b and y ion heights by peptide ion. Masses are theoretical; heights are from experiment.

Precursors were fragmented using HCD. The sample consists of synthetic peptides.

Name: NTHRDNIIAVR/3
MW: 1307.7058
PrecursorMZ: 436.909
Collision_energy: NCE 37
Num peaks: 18
175.119 61 y(1)
216.098 4 b(2)
229.658 1 y(4) 2+
274.187 12 y(2)
312.646 10 b(5) 2+
345.224 100 y(3)
369.668 13 b(6) 2+
426.210 1 b(7) 2+
458.309 83 y(4)
478.785 18 y(8) 2+
547.315 52 y(9) 2+
571.393 9 y(5)
597.839 12 y(10) 2+
624.285 11 b(5)
685.436 14 y(6)
738.328 21 b(6)
800.462 15 y(7)
851.412 4 b(7)

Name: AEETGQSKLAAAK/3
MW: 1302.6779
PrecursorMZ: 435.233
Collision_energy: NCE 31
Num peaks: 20
147.113 64 y(1)
201.087 98 b(2)
218.150 45 y(2)
289.187 30 y(3)
301.205 2 y(6) 2+
330.130 4 b(3)
344.721 9 y(7) 2+
360.224 35 y(4)
408.751 6 y(8) 2+
437.261 70 y(9) 2+
473.308 35 y(5)
487.785 100 y(10) 2+
552.306 59 y(11) 2+
601.403 20 y(6)
616.828 21 y(12) 2+
688.435 55 y(7)
816.494 7 y(8)
873.515 29 y(9)
944.468 1 b(9)
974.563 8 y(10)

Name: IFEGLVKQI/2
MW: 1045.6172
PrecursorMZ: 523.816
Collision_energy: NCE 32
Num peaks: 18
132.102 15 y(1)
260.160 31 y(2)
261.160 94 b(2)
329.218 3 y(6) 2+
388.255 100 y(3)
390.202 8 b(3)
447.224 27 b(4)
458.269 4 b(8) 2+
467.274 3 y(8) 2+
487.324 31 y(4)
560.308 8 b(5)
600.408 6 y(5)
657.429 49 y(6)
659.376 7 b(6)
786.472 59 y(7)
787.471 24 b(7)
915.530 11 b(8)
933.540 37 y(8)

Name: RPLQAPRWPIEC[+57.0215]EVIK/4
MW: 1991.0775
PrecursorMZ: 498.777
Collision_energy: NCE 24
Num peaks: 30
147.113 14 y(1)
248.156 41 b(4) 2+
254.161 25 b(2)
260.197 14 y(2)
283.674 46 b(5) 2+
324.673 8 y(5) 2+
359.265 6 y(3)
367.245 20 b(3)
368.214 4 b(9) 3+
389.194 7 y(6) 2+
410.251 3 b(7) 2+
448.923 2 b(11) 3+
476.255 6 y(11) 3+
488.308 11 y(4)
494.263 10 y(8) 2+
495.304 32 b(4)
503.291 38 b(8) 2+
551.817 5 b(9) 2+
566.341 12 b(5)
608.359 81 b(10) 2+
648.339 49 y(5)
672.880 29 b(11) 2+
713.879 46 y(11) 2+
749.398 23 y(12) 2+
752.896 3 b(12) 2+
777.381 100 y(6)
813.427 4 y(13) 2+
817.417 6 b(13) 2+
866.951 4 b(14) 2+
890.465 4 y(7)

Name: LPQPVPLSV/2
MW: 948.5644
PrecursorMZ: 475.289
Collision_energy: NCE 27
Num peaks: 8
118.086 52 y(1)
205.118 100 y(2)
211.144 16 b(2)
415.255 28 y(4)
535.324 89 b(5)
632.377 15 b(6)
745.461 79 b(7)
832.493 38 b(8)

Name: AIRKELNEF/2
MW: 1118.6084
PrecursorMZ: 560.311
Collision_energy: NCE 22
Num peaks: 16
166.086 5 y(1)
185.128 3 b(2)
295.129 5 y(2)
341.230 4 b(3)
356.229 2 b(6) 2+
409.172 6 y(3)
413.251 6 b(7) 2+
468.251 2 y(7) 2+
469.325 3 b(4)
477.772 100 b(8) 2+
522.256 2 y(4)
598.367 8 b(5)
711.451 13 b(6)
779.393 3 y(6)
825.494 15 b(7)
935.495 2 y(7)

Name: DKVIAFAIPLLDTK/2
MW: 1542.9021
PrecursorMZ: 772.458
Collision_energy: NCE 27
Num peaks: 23
147.113 5 y(1)
244.129 48 b(2)
248.160 23 y(2)
343.198 70 b(3)
363.187 11 y(3)
456.282 45 b(4)
476.271 9 y(4)
509.303 2 y(9) 2+
527.319 34 b(5)
674.387 20 b(6)
686.408 100 y(6)
714.945 9 y(13) 2+
745.424 23 b(7)
799.492 32 y(7)
858.508 32 b(8)
870.529 48 y(8)
1017.598 82 y(9)
1068.645 2 b(10)
1088.635 98 y(10)
1181.729 5 b(11)
1201.719 77 y(11)
1296.756 9 b(12)
1300.787 30 y(12)

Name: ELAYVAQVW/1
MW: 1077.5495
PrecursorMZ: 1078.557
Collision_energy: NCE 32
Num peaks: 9
205.097 22 y(1)
243.134 30 b(2)
304.166 21 y(2)
314.171 100 b(3)
432.224 16 y(3)
477.234 48 b(4)
576.303 51 b(5)
647.340 22 b(6)
775.398 18 b(7)